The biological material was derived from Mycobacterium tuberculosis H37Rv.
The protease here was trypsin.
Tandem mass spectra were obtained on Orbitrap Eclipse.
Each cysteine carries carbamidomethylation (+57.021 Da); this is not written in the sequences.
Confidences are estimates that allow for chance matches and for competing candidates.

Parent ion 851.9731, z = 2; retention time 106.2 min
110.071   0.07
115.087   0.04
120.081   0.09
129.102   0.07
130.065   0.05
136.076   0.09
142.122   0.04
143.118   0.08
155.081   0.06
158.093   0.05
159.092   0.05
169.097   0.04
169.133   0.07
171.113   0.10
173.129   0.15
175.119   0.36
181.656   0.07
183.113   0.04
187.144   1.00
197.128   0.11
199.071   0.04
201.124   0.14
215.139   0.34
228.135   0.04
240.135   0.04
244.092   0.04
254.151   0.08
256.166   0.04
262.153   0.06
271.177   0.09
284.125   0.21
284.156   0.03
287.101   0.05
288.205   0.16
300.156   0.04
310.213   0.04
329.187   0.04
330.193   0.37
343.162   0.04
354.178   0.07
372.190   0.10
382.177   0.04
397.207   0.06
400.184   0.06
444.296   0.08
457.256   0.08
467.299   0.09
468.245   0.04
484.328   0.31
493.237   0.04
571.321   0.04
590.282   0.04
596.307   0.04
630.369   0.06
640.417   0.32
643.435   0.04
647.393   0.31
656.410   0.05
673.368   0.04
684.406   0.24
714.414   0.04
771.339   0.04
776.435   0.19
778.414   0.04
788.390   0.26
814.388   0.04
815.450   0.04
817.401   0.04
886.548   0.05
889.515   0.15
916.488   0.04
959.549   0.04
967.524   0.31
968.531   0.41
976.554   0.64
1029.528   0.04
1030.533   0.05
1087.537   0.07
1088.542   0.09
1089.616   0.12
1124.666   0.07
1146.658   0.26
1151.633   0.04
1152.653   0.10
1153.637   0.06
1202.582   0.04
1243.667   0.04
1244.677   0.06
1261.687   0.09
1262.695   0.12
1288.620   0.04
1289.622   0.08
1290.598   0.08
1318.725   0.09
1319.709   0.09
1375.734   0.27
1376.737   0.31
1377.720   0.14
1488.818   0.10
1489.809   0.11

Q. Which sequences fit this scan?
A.
- TILGGN[Deamidated]GISLEYPVIR (confident)

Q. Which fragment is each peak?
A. 175.119: y1, 288.205: y2, 484.328: y4, 647.393: y5, 776.435: y6, 889.515: y7, 976.554: y8, 1146.658: y10, 1261.687: y11, 1318.725: y12, 1375.734: y13, 1488.818: y14, 215.139: b2, 158.093: y1-NH3, 271.177: y2-NH3, 467.299: y4-NH3, 630.369: y5-NH3, 1243.667: y11-H2O, 197.128: b2-H2O, 310.213: b3-H2O, 596.307: b7-H2O, 187.144: a2, 143.118: internal LG-CO, 171.113: internal LG, 173.129: internal IS-CO, 183.113: internal IS-H2O, 201.124: internal IS, 228.135: internal LGG, 287.101: internal GGN[Deamidated]G, 343.162: internal LGGN[Deamidated], 136.076: immonium Y, 1244.677: y11-H2O+i, 1262.695: y11+i, 1376.737: y13+i, 1489.809: y14+i

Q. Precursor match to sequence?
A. The theoretical m/z is 851.9723, which gives an error of +0.9 ppm.